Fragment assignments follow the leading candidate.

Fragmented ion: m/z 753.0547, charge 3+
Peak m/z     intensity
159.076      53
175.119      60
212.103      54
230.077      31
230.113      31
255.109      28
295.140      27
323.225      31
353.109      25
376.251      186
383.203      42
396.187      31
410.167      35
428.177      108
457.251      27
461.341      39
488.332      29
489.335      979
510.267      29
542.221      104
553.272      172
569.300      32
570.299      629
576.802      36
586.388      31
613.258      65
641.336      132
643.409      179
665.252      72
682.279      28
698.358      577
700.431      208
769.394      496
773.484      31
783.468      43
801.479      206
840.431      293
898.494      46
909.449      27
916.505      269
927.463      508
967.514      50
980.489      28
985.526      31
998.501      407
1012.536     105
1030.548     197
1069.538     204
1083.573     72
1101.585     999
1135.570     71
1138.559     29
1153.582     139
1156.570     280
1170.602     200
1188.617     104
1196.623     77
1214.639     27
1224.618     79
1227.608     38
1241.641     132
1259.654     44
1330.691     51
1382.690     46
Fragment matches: internal GT at 159.076; y1 at 175.119; internal PGG at 212.103; internal DN at 230.077; internal ASA at 230.113; b1 at 376.251; y3-NH3 at 383.203; internal P[+15.9949]GPQ at 396.187; internal PGGTD at 428.177; y4 at 457.251; a2 at 461.341; b2 at 489.335; internal PGGTDN at 542.221; y5-NH3 at 553.272; y5 at 570.299; b3 at 586.388; y6 at 641.336; b4 at 643.409; y7 at 698.358; b5 at 700.431; y8 at 769.394; a6 at 773.484; b6-H2O at 783.468; b6 at 801.479; y9 at 840.431; b7-H2O at 898.494; y10-H2O at 909.449; b7 at 916.505; y10 at 927.463; y11-H2O at 980.489; y11 at 998.501; b8-H2O at 1012.536; b8 at 1030.548; y12 at 1069.538; b9-H2O at 1083.573; b9 at 1101.585; y13-H2O at 1138.559; y13 at 1156.570; b10-H2O at 1170.602; b10 at 1188.617; y14 at 1227.608; b11-H2O at 1241.641; b11 at 1259.654; b12 at 1330.691
Interpretation: [+304.2071]-ALPGGTDNASAASAAGAP[+15.9949]GPQR
Conf.: 90%
Modified residues: a TMTpro tag on the N-terminus and oxidation on P18 | Formula: C87[13C]7H154N28[15N]2O34 | Theoretical neutral mass: 2256.1419 Da | Error: +0.2 ppm | Share of listed intensity explained: 90% | Backbone bonds with an ion: 19 of 21 | Organism: Rattus norvegicus | Precursor neutral mass: 2256.142 Da | Residues the ladder does not order: G19-Q21

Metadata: The sample was obtained from Rattus norvegicus. The sample: material: hippocampus; time: young adult (8 weeks old at start); tmt mix: ethanol gavage and water gavage rats; fraction: 20. The protease used was trypsin. Spectra were acquired on Q Exactive HF.